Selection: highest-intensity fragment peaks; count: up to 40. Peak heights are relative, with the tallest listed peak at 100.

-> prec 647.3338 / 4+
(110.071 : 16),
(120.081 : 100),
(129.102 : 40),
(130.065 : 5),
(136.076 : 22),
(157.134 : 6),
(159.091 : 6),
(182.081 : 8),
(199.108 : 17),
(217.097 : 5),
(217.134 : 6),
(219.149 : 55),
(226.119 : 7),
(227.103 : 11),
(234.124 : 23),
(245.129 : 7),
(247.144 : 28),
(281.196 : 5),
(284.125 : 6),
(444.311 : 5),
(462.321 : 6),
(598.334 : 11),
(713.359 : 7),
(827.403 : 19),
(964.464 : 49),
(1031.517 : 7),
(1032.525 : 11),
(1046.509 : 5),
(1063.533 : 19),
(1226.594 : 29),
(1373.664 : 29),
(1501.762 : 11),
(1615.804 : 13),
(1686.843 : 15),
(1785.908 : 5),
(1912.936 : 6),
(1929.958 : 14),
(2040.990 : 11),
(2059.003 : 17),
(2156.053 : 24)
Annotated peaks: y(1) 182.081; y(4) 598.334; y(5) 713.359; y(6) 827.403; y(7) 964.464; y(8) 1063.533; y(9) 1226.594; y(10) 1373.664; y(11) 1501.762; y(12) 1615.804; y(13) 1686.843; y(14) 1785.908; y(16) 1929.958; y(17) 2059.003; y(18) 2156.053; b(2) 247.144; y(8)-NH3 1046.509; y(16)-NH3 1912.936; y(17)-H2O 2040.990; a(2) 219.149; internal PE-CO 199.108; internal PE 227.103; internal PEG 284.125; immonium H 110.071; immonium F 120.081; immonium Y 136.076
Sequence: FVLAPEGSVANKFYVHNDIFRY
Estimated confidence: 99%
Modifications: none | Calculated mass: 2585.3067 Da | Precursor error: -0.2 ppm | Matched intensity: 80% | Cleavages seen: 16 of 21 | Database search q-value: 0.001 | Protein's organism: Homo sapiens | Observed mass: 2585.306 Da | Residues whose order the peaks leave open: F1-V2, L3-A4, G7-S8, I19-R21

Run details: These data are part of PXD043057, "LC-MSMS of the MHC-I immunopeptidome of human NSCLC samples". Species sampled: Homo sapiens. Measurement was carried out with no protease digestion. The experiment used orbitrap as its mass spectrometer.